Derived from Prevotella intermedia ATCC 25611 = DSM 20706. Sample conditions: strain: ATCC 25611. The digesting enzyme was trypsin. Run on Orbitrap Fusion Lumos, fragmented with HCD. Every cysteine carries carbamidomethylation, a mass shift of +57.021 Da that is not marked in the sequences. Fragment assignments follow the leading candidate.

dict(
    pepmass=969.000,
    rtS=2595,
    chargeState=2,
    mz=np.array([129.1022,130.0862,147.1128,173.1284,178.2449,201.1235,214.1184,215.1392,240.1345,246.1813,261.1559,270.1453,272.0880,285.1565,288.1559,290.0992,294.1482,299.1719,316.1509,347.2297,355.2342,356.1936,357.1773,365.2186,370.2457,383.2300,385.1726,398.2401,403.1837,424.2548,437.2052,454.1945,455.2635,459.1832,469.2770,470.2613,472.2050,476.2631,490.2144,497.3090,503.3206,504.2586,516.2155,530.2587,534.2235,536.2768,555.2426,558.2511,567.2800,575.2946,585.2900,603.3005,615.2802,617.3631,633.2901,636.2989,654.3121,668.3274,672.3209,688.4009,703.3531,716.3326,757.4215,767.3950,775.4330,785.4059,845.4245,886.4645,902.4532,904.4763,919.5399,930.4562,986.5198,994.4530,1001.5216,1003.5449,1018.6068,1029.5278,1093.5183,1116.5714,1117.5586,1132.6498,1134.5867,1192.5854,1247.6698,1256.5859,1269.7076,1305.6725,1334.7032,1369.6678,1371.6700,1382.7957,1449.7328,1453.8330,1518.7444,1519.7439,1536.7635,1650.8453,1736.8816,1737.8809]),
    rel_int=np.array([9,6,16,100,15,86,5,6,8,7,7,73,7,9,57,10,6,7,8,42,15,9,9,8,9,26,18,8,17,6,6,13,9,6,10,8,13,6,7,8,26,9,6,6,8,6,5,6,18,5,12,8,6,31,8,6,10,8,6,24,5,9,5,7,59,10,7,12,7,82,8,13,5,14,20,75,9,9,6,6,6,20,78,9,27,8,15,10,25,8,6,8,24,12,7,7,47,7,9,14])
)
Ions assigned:
y1 +K 147.11
y2 +V 246.18
y3 +T 347.23
y5 +GV 503.32
y6 +N 617.36
y7 +A 688.40
y8 +S 775.43
y9 +E 904.48
y10 +V 1003.54
y11 +M 1134.59
y12 +L 1247.67
y13 +S 1334.70
y14 +D 1449.73
y15 +S 1536.76
y17 +SI 1736.88
b2 +TV 201.12
b3 +S 288.16
b6 +ISD 603.30
y1-H2O 129.10
y1-NH3 130.09
y8-H2O 757.42
y9-H2O 886.46
y10-NH3 986.52
y11-H2O 1116.57
y11-NH3 1117.56
y15-H2O 1518.74
y15-NH3 1519.74
b3-H2O 270.15
b4-H2O 383.23
b5-H2O 470.26
b6-H2O 585.29
b7-H2O 672.32
b8-H2O 785.41
a2 173.13
int(SDS-H2O) 272.09
int(SDS) 290.10
int(ISD) 316.15
int(SISD) 403.18
y17 isotope 1737.88
Likeliest peptide: TVSISDSLMVESANGVTVK - 0.99
Modified residues: none
Chemical formula: C81H141N21O31S
Matched intensity: 66%
Bond coverage: 16 of 18
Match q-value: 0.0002
Measured neutral mass: 1935.985 Da
Stretches of unproven order: T1-V2, G15-V16